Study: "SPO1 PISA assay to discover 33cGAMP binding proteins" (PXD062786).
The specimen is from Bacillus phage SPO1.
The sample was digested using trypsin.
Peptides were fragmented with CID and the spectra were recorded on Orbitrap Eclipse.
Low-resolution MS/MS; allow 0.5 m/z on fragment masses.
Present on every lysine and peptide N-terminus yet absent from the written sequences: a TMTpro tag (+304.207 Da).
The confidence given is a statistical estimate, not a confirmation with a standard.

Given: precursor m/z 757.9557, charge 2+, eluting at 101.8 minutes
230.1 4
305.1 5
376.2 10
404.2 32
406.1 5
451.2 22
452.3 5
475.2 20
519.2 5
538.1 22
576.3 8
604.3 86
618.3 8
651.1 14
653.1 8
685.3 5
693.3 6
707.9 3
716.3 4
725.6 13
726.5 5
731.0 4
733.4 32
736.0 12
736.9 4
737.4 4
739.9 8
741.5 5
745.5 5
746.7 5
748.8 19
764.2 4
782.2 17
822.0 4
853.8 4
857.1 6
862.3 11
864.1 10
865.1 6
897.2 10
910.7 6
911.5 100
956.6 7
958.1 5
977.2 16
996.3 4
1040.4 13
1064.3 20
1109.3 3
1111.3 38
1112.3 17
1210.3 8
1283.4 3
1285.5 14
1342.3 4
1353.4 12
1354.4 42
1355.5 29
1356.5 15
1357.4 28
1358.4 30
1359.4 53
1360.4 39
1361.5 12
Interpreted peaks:
ion	m/z
a1	376.2
b1	404.2
y1	451.2
y1+i	452.3
b2	475.2
y2	538.1
a3	576.3
b3	604.3
y3	651.1
p-H2O(2+)	748.8
b5	864.1
b5+i	865.1
y5	911.5
b6	977.2
y6	1040.4
b7	1064.3
y7	1111.3
y7+i	1112.3
Proposed sequence: VAEPYLSK - firm
Elemental formula: C58[13C]14H117N11[15N]4O19
Theoretical neutral mass: 1513.9001 Da
Mass error: -2.2 ppm
Matched intensity: 47%
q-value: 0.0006
Order not shown by the fragments: P4-Y5